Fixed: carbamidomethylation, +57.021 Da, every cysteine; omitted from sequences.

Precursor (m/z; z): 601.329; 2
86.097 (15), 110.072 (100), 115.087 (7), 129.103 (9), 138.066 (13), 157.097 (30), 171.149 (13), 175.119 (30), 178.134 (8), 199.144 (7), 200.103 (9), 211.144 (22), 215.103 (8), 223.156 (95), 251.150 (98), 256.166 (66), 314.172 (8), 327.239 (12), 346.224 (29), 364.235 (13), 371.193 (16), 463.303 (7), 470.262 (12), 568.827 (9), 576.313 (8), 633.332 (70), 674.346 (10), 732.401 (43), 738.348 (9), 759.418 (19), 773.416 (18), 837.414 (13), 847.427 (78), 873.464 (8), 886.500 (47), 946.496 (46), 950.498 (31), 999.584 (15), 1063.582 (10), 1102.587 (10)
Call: VGVVDVGSNSIR (confidence 0.99)
Modified residues: none | Molecular formula: C50H88N16O18 | Cleavages seen: 8 of 11 | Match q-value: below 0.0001 | Protein match: Ppx/GppA phosphatase (Pden_1303, A1B1L4) | Protein positions: 31-42 | Protein's organism: Paracoccus denitrificans | Observed mass: 1200.643 Da
Peak annotations: {"L/I immonium": 86.097, "a2": 129.103, "b2": 157.097, "y1": 175.119, "b3": 256.166, "int VVD": 314.172, "int GVVD": 371.193, "b5": 470.262, "y5": 576.313, "y6": 633.332, "y7": 732.401, "y8": 847.427, "y9": 946.496, "y11": 1102.587}

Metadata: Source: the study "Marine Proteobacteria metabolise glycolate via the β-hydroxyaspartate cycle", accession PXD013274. The sample was sourced from Paracoccus denitrificans PD1222. The sample: strain: PD1222; material: cells; time: mid-exponential phase; extract: SDS lysate, tryptic peptides (SP3). Enzymatic digestion was performed using trypsin. Instrument for these spectra: Q Exactive.